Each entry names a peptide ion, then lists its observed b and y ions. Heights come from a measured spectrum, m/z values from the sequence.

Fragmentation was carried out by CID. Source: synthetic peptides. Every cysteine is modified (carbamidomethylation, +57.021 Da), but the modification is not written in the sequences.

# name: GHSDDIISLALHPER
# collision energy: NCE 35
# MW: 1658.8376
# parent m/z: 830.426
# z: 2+
#Ion m/z  int  Ion
282.120  26  b3
304.162  13  y2
369.674  3  b7(2+)
397.147  42  b4
401.214  678  y3
413.190  4  b8(2+)
418.243  1  y7(2+)
505.251  37  b10(2+)
512.174  134  b5
518.301  19  y9(2+)
538.273  812  y4
625.258  395  b6
630.323  14  b12(2+)
632.356  21  y11(2+)
651.357  394  y5
678.849  7  b13(2+)
689.870  38  y12(2+)
722.394  645  y6
733.386  314  y13(2+)
738.342  488  b7
743.370  74  b14(2+)
801.915  203  y14(2+)
825.374  3  b8
835.478  132  y7
922.510  944  y8
938.458  349  b9
1009.495  343  b10
1035.595  779  y9
1122.579  829  b11
1148.679  374  y10
1259.638  1000  b12
1263.706  220  y11
1378.733  196  y12
1465.765  349  y13
1485.733  71  b14
//

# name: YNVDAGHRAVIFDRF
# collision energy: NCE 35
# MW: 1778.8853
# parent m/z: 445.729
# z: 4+
#Ion m/z  int  Ion
166.086  65  y1
219.111  5  y3(2+)
278.114  91  b2
292.645  70  y4(2+)
305.147  6  b8(3+)
322.187  25  y2
341.863  15  y8(3+)
349.187  31  y5(2+)
361.849  71  b10(3+)
377.182  15  b3
379.167  19  b7(2+)
387.549  45  y9(3+)
398.721  12  y6(2+)
399.544  100  b11(3+)
406.556  29  y10(3+)
430.235  550  y11(3+)
437.214  136  y3
448.567  1  b12(3+)
457.217  5  b8(2+)
468.577  161  y12(3+)
492.209  67  b4
492.736  67  b9(2+)
501.600  912  y13(3+)
512.290  21  y8(2+)
539.615  1000  y14(3+)
542.270  182  b10(2+)
563.246  102  b5
580.820  32  y9(2+)
584.283  307  y4
598.812  109  b11(2+)
609.331  28  y10(2+)
620.267  5  b6
644.849  71  y11(2+)
672.346  2  b12(2+)
697.367  42  y5
702.363  152  y12(2+)
729.860  1  b13(2+)
751.897  6  y13(2+)
757.326  13  b7
796.435  3  y6
867.472  2  y7
913.427  1  b8
984.465  1  b9
1083.533  1  b10
//

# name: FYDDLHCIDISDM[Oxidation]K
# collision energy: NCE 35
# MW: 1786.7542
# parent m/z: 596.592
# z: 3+
#Ion m/z  int  Ion
205.091  1  y3(2+)
248.607  1  y4(2+)
294.148  68  y2
305.149  6  y5(2+)
311.139  113  b2
362.663  2  y6(2+)
396.172  10  b6(2+)
409.175  13  y3
419.205  2  y7(2+)
426.166  30  b3
476.187  24  b7(2+)
496.207  96  y4
499.220  17  y8(2+)
532.729  47  b8(2+)
541.193  58  b4
567.750  82  y9(2+)
590.242  3  b9(2+)
609.291  73  y5
624.292  141  y10(2+)
646.784  23  b10(2+)
654.277  7  b5
681.805  115  y11(2+)
690.300  9  b11(2+)
724.318  123  y6
739.319  1000  y12(2+)
747.814  57  b12(2+)
791.336  15  b6
820.850  340  y13(2+)
821.332  340  b13(2+)
837.402  21  y7
951.367  8  b7
997.433  28  y8
1064.451  13  b8
1134.492  3  y9
1179.478  21  b9
1247.576  1  y10
1292.562  2  b10
1362.603  1  y11
1379.594  1  b11
1494.621  1  b12
//

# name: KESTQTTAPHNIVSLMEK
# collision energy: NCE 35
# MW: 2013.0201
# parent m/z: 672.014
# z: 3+
#Ion m/z  int  Ion
204.102  5  y3(2+)
258.145  82  b2
276.155  80  y2
304.160  7  y5(2+)
338.169  16  b6(2+)
345.177  25  b3
407.196  69  y3
410.236  21  y7(2+)
424.211  22  b8(2+)
446.225  43  b4
467.257  49  y8(2+)
520.280  52  y4
535.787  103  y9(2+)
541.267  385  b10(2+)
574.283  76  b5
584.313  677  y10(2+)
598.289  528  b11(2+)
607.312  224  y5
619.832  110  y11(2+)
654.831  451  b12(2+)
675.331  2  b6
704.365  112  b13(2+)
706.380  384  y6
720.879  138  y13(2+)
747.881  50  b14(2+)
776.378  117  b7
784.909  85  y14(2+)
804.423  146  b15(2+)
819.464  285  y7
835.433  116  y15(2+)
847.416  401  b8
869.943  171  b16(2+)
878.949  473  y16(2+)
933.507  490  y8
934.465  774  b17(2+)
943.470  1000  y17(2+)
944.468  307  b9
1070.566  57  y9
1081.527  41  b10
1167.619  345  y10
1195.570  3  b11
1238.656  64  y11
1308.654  3  b12
1339.704  30  y12
1407.723  6  b13
1440.752  10  y13
1568.810  3  y14
//

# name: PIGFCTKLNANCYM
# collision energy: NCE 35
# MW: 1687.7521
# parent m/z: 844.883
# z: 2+
#Ion m/z  int  Ion
268.166  93  b3
313.122  136  y2
415.234  223  b4
459.249  24  b8(2+)
473.152  193  y3
507.231  31  y8(2+)
516.271  69  b9(2+)
575.265  350  b5
587.195  231  y4
608.811  79  b11(2+)
658.232  389  y5
676.312  297  b6
688.826  320  b12(2+)
711.304  193  y11(2+)
739.815  440  y12(2+)
770.358  1000  b13(2+)
772.275  349  y6
796.357  279  y13(2+)
804.407  610  b7
885.359  221  y7
917.491  450  b8
1013.454  307  y8
1031.534  573  b9
1102.571  732  b10
1114.502  404  y9
1216.614  532  b11
1274.533  420  y10
1376.645  127  b12
1421.601  123  y11
1478.623  599  y12
1591.707  23  y13
//

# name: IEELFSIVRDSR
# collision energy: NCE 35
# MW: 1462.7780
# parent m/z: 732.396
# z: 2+
#Ion m/z  int  Ion
243.134  18  b2
262.151  453  y2
372.177  27  b3
373.219  5  y6(2+)
377.178  15  y3
416.735  4  y7(2+)
485.261  10  b4
490.270  8  y8(2+)
533.279  4  y4
544.311  1  b9(2+)
546.812  71  y9(2+)
611.333  157  y10(2+)
632.329  12  b5
632.347  12  y5
645.340  1  b11(2+)
675.854  10  y11(2+)
719.361  5  b6
745.432  5  y6
832.445  24  b7
832.464  24  y7
931.513  5  b8
979.532  11  y8
1087.615  22  b9
1092.616  2  y9
1202.642  1000  b10
1221.659  2  y10
1289.674  17  b11
1350.701  1  y11
//

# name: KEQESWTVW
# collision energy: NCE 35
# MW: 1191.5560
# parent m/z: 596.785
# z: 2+
#Ion m/z  int  Ion
205.097  384  y1
258.127  11  b4(2+)
258.145  11  b2
304.166  165  y2
386.203  23  b3
394.682  2  b6(2+)
405.213  79  y3
445.206  16  b7(2+)
494.740  149  b8(2+)
515.246  82  b4
591.293  2  y4
602.278  7  b5
678.325  45  y5
788.357  207  b6
807.367  24  y6
889.405  259  b7
935.426  9  y7
988.473  1000  b8
//

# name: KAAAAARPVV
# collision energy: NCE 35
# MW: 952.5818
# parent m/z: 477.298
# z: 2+
#Ion m/z  int  Ion
200.139  68  b2
207.129  3  b5(2+)
217.155  8  y2
271.176  56  b3
306.695  3  y6(2+)
314.207  106  y3
320.698  13  b7(2+)
342.214  135  b4
369.224  24  b8(2+)
413.251  120  b5
418.759  301  b9(2+)
470.309  65  y4
484.288  16  b6
541.346  287  y5
612.383  458  y6
640.389  115  b7
683.420  379  y7
737.442  11  b8
754.457  912  y8
825.494  1000  y9
836.510  31  b9
//

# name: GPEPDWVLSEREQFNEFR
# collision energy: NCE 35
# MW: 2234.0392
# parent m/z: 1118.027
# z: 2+
#Ion m/z  int  Ion
322.187  22  y2
381.177  4  b4
451.230  6  y3
496.204  4  b5
565.273  10  y4
627.797  2  y9(2+)
671.313  5  y10(2+)
682.283  3  b6
698.331  3  b12(2+)
712.341  17  y5
727.855  4  y11(2+)
762.360  2  b13(2+)
777.389  15  y12(2+)
781.352  6  b7
835.894  2  b14(2+)
840.400  57  y6
870.429  1000  y13(2+)
894.436  5  b8
927.942  14  y14(2+)
957.437  2  b16(2+)
969.442  54  y7
976.469  267  y15(2+)
981.468  5  b9
1040.990  85  y16(2+)
1089.516  13  y17(2+)
1125.544  16  y8
1254.586  5  y9
1266.611  13  b11
1341.618  8  y10
1395.654  49  b12
1454.702  5  y11
1523.713  7  b13
1553.771  2  y12
1670.781  6  b14
1739.850  2  y13
1784.824  6  b15
1854.877  1  y14
1913.866  45  b16
1951.930  1  y15
//

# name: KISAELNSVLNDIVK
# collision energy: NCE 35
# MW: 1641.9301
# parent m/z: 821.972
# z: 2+
#Ion m/z  int  Ion
242.186  15  b2
246.181  43  y2
329.218  18  b3
359.265  152  y3
400.255  57  b4
422.232  24  b8(2+)
444.263  4  y8(2+)
474.292  100  y4
501.285  78  y9(2+)
528.308  35  b10(2+)
529.298  153  b5
557.827  14  y10(2+)
585.330  23  b11(2+)
588.335  316  y5
622.348  10  y11(2+)
642.382  455  b6
642.843  455  b12(2+)
699.385  80  b13(2+)
701.383  524  y13(2+)
701.419  524  y6
748.920  83  b14(2+)
756.425  195  b7
757.925  239  y14(2+)
800.488  304  y7
843.457  95  b8
887.520  467  y8
942.525  397  b9
1001.563  812  y9
1055.609  243  b10
1114.647  643  y10
1169.652  158  b11
1243.689  304  y11
1284.679  417  b12
1314.726  180  y12
1397.763  293  b13
1401.758  1000  y13
1496.832  282  b14
1514.842  255  y14
//

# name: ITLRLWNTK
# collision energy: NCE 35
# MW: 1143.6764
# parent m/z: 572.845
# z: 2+
#Ion m/z  int  Ion
215.139  170  b2
248.160  289  y2
328.223  36  b3
331.187  99  y5(2+)
362.203  408  y3
392.247  26  b6(2+)
449.269  153  b7(2+)
465.780  295  y7(2+)
484.324  474  b4
499.793  99  b8(2+)
516.303  868  y8(2+)
548.283  390  y4
597.408  300  b5
661.367  244  y5
783.488  997  b6
817.468  158  y6
897.531  1000  b7
930.552  405  y7
998.578  930  b8
1031.600  160  y8
//

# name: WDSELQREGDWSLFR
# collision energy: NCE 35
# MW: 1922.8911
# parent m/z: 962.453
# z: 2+
#Ion m/z  int  Ion
302.114  2  b2
322.187  4  y2
389.146  3  b3
435.271  6  y3
458.220  3  b7(2+)
505.241  3  y8(2+)
518.188  4  b4
522.303  14  y4
551.252  1  b9(2+)
583.291  2  y9(2+)
608.765  1  b10(2+)
631.272  3  b5
647.320  5  y10(2+)
701.805  3  b11(2+)
703.862  71  y11(2+)
708.383  568  y5
745.321  4  b12(2+)
759.331  10  b6
768.384  4  y12(2+)
801.863  2  b13(2+)
811.900  1000  y13(2+)
823.410  10  y6
869.413  9  y14(2+)
875.397  3  b14(2+)
880.431  54  y7
915.432  143  b7
1009.474  39  y8
1044.474  29  b8
1101.496  13  b9
1165.575  4  y9
1216.523  487  b10
1293.633  2  y10
1402.602  11  b11
1406.718  1  y11
1489.634  9  b12
1602.718  11  b13
1622.792  1  y13
1737.819  1  y14
1749.787  23  b14
//